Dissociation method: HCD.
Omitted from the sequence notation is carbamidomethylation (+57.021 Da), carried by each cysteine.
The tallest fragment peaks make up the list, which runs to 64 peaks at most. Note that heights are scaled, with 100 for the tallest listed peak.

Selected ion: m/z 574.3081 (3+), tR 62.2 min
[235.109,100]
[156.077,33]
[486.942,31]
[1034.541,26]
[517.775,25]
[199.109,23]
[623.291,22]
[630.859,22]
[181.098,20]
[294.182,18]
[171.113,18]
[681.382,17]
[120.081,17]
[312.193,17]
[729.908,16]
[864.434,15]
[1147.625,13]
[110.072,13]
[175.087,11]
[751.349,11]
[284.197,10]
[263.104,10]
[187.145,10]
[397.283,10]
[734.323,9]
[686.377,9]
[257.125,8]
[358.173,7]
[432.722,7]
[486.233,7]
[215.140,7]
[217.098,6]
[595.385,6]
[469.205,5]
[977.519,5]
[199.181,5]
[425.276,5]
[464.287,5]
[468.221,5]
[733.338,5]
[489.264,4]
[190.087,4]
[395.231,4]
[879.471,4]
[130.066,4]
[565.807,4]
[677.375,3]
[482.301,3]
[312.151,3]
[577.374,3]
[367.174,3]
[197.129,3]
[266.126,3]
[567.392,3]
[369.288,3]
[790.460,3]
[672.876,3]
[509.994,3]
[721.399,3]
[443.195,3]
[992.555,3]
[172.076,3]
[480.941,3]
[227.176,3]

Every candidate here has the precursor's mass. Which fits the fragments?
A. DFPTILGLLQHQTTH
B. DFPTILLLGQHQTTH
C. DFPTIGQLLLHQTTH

Choice A (DFPTILGLLQHQTTH). Looking at matched b and y ions, we get 18 for A, 14 for B and 11 for C.

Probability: 0.99
Fragment ions:
156.077: y1
257.125: y2
358.173: y3
486.233: y4
623.291: y5
312.151: y5(2+)
751.349: y6
864.434: y7
432.722: y7(2+)
977.519: y8
489.264: y8(2+)
1034.541: y9
517.775: y9(2+)
1147.625: y10
630.859: y11(2+)
681.382: y12(2+)
729.908: y13(2+)
486.942: y13(3+)
263.104: b2
468.221: y4-H2O
469.205: y4-NH3
733.338: y6-H2O
734.323: y6-NH3
367.174: y6-H2O(2+)
565.807: y10-NH3(2+)
672.876: y12-NH3(2+)
721.399: y13-NH3(2+)
443.195: b4-H2O
235.109: a2
171.113: internal LG
181.098: internal PT-H2O
187.145: internal TI-CO
197.129: internal TI-H2O
199.109: internal PT
199.181: internal IL-CO
215.140: internal TI
227.176: internal IL
266.126: internal QH
284.197: internal ILG
294.182: internal PTI-H2O
312.193: internal PTI
397.283: internal ILGL
425.276: internal PTIL
482.301: internal PTILG
595.385: internal PTILGL
110.072: imm(H)
120.081: imm(F)